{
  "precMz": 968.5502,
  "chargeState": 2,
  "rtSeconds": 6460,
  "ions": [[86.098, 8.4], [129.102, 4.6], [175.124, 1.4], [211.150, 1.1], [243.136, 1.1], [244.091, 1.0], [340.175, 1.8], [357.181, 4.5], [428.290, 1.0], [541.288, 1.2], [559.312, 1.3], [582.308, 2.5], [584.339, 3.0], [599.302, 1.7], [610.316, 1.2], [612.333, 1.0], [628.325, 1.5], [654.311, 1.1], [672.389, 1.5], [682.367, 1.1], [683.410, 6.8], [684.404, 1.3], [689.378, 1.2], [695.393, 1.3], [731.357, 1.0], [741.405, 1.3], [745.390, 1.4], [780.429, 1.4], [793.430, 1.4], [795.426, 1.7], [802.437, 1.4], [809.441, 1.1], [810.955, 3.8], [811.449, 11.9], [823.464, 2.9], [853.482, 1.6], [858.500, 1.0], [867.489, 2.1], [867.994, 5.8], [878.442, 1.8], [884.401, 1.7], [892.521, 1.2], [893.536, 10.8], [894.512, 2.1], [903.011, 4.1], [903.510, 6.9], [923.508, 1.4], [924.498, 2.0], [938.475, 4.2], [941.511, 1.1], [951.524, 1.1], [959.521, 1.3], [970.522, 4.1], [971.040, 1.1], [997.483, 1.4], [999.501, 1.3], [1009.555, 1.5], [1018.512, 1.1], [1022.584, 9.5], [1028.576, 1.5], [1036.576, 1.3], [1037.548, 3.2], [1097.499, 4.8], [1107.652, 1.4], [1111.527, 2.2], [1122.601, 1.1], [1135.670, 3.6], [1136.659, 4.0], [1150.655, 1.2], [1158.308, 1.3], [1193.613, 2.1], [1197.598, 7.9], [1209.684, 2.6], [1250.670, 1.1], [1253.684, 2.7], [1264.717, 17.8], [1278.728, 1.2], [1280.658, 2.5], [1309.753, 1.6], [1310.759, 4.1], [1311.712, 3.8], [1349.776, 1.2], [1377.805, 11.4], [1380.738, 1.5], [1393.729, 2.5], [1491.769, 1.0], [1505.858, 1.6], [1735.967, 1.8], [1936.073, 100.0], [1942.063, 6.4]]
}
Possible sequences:
  VKLSGPTPLELELQDLAL (prob. 0.99)
Chemical formula: C88H150N20O28; Calculated monoisotopic mass: 1935.0928 Da; Precursor mass error: -3.6 ppm; Bonds covered: 11 of 17; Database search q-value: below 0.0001; Stretches of unproven order: V1-S4, G5-T7, P8-L9
Fragment assignments:
b12	1264.717
b13	1377.805
b9	893.536
b10	1022.584
immonium L/I	86.098
b17(2+) M+1	903.510
b7	683.410
b17(2+)	903.011
b15(2+)	810.955
b11	1135.670
y11	1253.684
b16(2+)	867.489
b14	1505.858
y6	672.389
b15-NH3(2+)	802.437
y5	559.312
y5-H2O	541.288
y14-NH3	1491.769
b4	428.290

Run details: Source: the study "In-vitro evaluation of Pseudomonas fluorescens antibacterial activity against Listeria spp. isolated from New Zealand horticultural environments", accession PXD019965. The sample analysed here came from Pseudomonas fluorescens. Sample conditions: material: cells; medium: BHI broth; time: 24 h growth; extract: whole-cell lysate, tryptic digest. Cleavage enzyme: trypsin. Note that the instrument was TripleTOF 6600.